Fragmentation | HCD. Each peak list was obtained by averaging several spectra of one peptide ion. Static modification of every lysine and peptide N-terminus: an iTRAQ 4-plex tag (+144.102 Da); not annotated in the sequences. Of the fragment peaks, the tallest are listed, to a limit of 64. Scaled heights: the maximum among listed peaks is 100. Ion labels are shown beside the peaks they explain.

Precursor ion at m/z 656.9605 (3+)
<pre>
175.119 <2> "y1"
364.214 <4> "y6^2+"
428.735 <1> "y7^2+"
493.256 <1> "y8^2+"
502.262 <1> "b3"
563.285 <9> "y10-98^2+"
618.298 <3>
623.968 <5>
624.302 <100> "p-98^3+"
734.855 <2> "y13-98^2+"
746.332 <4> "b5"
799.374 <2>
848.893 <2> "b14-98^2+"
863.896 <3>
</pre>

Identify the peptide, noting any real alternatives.
EEVEDAS[Phospho]EEAPLRDR
Match confidence: almost certain

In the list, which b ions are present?
b3 and b5.

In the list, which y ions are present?
y1, y6, y7 and y8.

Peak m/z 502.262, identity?
The peak at m/z 502.262 comes from b3, that is, the first 3 residues (EEV), charge 1+.